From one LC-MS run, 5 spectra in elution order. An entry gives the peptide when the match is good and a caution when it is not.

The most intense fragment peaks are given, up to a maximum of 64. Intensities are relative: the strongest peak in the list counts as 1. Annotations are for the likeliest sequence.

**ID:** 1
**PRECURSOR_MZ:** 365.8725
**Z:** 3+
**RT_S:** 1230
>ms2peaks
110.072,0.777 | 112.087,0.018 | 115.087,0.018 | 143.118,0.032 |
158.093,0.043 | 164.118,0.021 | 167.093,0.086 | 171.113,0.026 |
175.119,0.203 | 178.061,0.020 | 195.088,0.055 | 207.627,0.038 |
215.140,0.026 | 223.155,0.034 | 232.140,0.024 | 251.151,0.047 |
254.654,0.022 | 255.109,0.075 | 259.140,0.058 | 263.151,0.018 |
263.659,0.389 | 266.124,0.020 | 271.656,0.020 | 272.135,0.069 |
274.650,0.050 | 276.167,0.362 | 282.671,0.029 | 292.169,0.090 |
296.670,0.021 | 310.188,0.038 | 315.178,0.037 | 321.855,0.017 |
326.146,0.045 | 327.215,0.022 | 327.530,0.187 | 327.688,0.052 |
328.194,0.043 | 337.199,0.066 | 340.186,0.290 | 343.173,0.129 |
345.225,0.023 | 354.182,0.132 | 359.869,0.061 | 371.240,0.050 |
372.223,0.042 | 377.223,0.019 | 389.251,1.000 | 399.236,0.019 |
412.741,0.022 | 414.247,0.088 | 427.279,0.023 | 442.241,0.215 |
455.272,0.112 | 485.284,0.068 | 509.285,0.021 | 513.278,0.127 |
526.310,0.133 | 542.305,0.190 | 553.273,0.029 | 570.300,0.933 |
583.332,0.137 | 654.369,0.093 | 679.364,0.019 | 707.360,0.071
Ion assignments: H immonium = 110.072; R-NH3 immonium = 112.087; internal AV-CO = 143.118; y1-NH3 = 158.093; internal GH-CO = 167.093; internal AV = 171.113; y1 = 175.119; internal GH = 195.088; internal LT = 215.140; internal HL-CO = 223.155; internal HL = 251.151; y4-H2O++ = 254.654; b2-NH3 = 255.109; y2-NH3 = 259.140; y4++ = 263.659; internal AGH = 266.124; b2 = 272.135; y2 = 276.167; y5++ = 292.169; a3 = 315.178; b3-NH3 = 326.146; internal RAV = 327.215; y9+++ = 327.530; y6++ = 327.688; b3 = 343.173; b7++ = 354.182; precursor-H2O+++ = 359.869; y3-H2O = 371.240; y3-NH3 = 372.223; y7++ = 377.223; y3 = 389.251; y8++ = 412.741; a4 = 414.247; b4 = 442.241; a5 = 485.284; y4-NH3 = 509.285; b5 = 513.278; y4 = 526.310; a6 = 542.305; b6-NH3 = 553.273; b6 = 570.300; y5 = 583.332; y6 = 654.369; a7 = 679.364; b7 = 707.360
Putative IDs:
  DRAVAGHLTR (0.99)
Error: +1.1 ppm
Cleavages seen: 9 of 9
Taxon: Homo sapiens

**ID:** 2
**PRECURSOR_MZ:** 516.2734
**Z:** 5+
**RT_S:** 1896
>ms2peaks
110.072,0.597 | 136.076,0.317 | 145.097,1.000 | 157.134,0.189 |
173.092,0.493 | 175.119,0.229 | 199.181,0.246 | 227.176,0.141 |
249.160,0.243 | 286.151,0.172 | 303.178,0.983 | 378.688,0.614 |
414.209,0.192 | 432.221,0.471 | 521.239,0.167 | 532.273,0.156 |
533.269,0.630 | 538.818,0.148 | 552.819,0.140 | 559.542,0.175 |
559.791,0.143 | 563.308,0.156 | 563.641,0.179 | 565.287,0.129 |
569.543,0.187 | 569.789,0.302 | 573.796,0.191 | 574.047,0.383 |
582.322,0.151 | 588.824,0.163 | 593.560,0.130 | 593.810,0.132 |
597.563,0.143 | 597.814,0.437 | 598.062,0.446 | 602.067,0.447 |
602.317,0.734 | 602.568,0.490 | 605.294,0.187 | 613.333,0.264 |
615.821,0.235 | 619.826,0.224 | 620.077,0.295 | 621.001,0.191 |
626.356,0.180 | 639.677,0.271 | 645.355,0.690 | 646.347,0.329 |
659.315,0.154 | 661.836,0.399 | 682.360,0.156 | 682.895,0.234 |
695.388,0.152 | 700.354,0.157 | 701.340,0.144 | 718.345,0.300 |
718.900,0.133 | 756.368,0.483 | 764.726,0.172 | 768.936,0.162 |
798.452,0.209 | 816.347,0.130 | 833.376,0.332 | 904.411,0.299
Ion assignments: H immonium = 110.072; a2 = 145.097; b2 = 173.092; y1 = 175.119; y2-NH3 = 286.151; y2 = 303.178; y3-H2O = 414.209; y3 = 432.221; y9++ = 521.239; y4 = 533.269; b16+++ = 582.322; b18+++ = 639.677; b19+++ = 682.360; y6 = 718.345; y20+++ = 764.726; b14++ = 768.936; y7-NH3 = 816.347; y7 = 833.376; y8 = 904.411
Putative IDs:
  TAIGHDRKGQLVLFHADGQTEQR (0.99)
Error: +3.8 ppm
Cleavages seen: 11 of 22
Taxon: Homo sapiens

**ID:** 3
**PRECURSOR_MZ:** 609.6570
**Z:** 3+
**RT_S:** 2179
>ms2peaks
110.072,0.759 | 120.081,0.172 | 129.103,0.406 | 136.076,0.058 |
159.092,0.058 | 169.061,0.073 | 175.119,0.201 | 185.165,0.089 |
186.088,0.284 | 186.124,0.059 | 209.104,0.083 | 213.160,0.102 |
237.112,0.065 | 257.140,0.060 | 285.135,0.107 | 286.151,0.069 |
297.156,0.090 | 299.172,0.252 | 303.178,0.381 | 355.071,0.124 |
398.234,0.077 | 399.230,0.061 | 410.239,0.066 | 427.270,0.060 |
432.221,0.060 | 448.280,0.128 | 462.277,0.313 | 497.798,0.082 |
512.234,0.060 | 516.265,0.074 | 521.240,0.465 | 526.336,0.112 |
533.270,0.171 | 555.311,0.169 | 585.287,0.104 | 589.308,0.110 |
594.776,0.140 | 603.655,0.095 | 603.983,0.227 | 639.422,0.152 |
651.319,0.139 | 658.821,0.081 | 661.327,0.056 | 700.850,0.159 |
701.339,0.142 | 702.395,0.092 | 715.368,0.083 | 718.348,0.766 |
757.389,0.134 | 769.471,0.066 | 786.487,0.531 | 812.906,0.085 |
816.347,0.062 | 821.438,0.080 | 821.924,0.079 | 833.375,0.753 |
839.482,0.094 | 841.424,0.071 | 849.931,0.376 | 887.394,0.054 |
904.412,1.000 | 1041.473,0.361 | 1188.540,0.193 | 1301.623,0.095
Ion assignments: H immonium = 110.072; F immonium = 120.081; y1 = 175.119; internal LV-CO = 185.165; internal GQ = 186.088; b2 = 186.124; internal HA = 209.104; internal LV = 213.160; internal FH-CO = 257.140; internal FH = 285.135; y2-NH3 = 286.151; b3-NH3 = 297.156; internal GQL = 299.172; y2 = 303.178; b4-NH3 = 410.239; b4 = 427.270; y3 = 432.221; b8++ = 462.277; b9++ = 497.798; y9-H2O++ = 512.234; y9++ = 521.240; b5 = 526.336; y4 = 533.270; b10++ = 555.311; y10++ = 594.776; precursor-H2O+++ = 603.655; precursor-NH3+++ = 603.983; b6 = 639.422; y11++ = 651.319; y5 = 661.327; y12++ = 700.850; y6 = 718.348; y13++ = 757.389; b7 = 786.487; y14-NH3++ = 812.906; y7-NH3 = 816.347; y7 = 833.375; y15-NH3++ = 841.424; y15++ = 849.931; y8-NH3 = 887.394; y8 = 904.412; y9 = 1041.473; y10 = 1188.540; y11 = 1301.623
Putative IDs:
  KGQLVLFHADGQTEQR (0.99)
Error: +3.1 ppm
Cleavages seen: 15 of 15
Taxon: Homo sapiens

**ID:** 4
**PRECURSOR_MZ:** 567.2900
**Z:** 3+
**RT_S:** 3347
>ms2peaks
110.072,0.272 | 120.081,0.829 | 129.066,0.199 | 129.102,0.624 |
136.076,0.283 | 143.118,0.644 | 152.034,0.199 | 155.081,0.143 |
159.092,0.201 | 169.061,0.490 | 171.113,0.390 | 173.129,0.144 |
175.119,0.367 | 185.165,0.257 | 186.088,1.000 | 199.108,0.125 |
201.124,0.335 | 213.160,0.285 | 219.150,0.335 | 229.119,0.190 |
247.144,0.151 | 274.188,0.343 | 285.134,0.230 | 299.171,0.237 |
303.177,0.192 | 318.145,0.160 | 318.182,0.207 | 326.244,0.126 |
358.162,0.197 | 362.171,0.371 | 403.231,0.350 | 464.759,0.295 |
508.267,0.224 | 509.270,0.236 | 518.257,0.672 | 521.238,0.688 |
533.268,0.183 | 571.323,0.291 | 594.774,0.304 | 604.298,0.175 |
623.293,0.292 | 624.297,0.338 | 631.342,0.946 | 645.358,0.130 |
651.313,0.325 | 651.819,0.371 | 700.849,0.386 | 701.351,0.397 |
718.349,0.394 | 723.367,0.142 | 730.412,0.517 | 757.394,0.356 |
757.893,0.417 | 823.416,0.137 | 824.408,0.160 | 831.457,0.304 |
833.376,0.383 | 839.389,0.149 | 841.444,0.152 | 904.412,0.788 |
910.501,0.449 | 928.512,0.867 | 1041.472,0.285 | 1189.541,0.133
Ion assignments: H immonium = 110.072; F immonium = 120.081; b2-NH3 = 169.061; y1 = 175.119; b2 = 186.088; b3 = 299.171; y2 = 303.177; internal LVL = 326.244; y9++ = 521.238; y4 = 533.268; y10++ = 594.774; y11++ = 651.313; y11++ isotope = 651.819; y12++ = 700.849; y12++ isotope = 701.351; y6 = 718.349; y13++ = 757.394; y13++ isotope = 757.893; y7 = 833.376; y8 = 904.412; y9 = 1041.472
Putative IDs:
  GQLVLFHADGQTEQR selected as M+1 (0.90)
Cleavages seen: 11 of 14
Taxon: Homo sapiens

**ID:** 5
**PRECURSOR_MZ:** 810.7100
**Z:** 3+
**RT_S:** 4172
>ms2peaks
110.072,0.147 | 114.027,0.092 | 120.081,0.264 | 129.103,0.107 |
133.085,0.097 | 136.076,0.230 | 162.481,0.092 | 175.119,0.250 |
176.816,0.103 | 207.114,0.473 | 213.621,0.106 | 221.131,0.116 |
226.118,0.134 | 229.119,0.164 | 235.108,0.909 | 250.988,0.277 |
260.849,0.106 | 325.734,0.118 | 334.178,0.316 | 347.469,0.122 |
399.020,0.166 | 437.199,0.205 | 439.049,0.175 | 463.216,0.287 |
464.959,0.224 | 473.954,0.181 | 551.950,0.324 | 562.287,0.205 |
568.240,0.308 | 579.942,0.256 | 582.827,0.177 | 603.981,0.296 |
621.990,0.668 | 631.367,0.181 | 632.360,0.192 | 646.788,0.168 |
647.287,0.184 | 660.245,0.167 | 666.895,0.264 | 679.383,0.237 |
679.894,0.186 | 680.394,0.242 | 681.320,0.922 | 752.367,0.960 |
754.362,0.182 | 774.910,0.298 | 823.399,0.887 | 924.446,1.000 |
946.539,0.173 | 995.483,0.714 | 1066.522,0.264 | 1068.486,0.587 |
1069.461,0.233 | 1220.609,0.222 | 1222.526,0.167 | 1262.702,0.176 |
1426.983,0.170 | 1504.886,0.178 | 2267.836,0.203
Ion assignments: F immonium = 120.081; y1 = 175.119; a2 = 207.114; internal VE = 229.119; b2 = 235.108; b3 = 334.178; y3 = 437.199; b4 = 463.216; b5 = 562.287; y4 = 568.240; y5 = 681.320; y6 = 752.367; y7 = 823.399; y8 = 924.446; y9 = 995.483; y10 = 1066.522
Putative IDs:
  SFVEVNEEGTEAAAATAAIMMMR selected as M+1 (0.80)
  SFVEVN(+0.98)EEGTEAAAATAAIMMMR (0.10)
Taxon: Homo sapiens

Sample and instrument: The sample material stems from Homo sapiens. The enzyme used for digestion was trypsin. The experiment used HCD for fragmentation.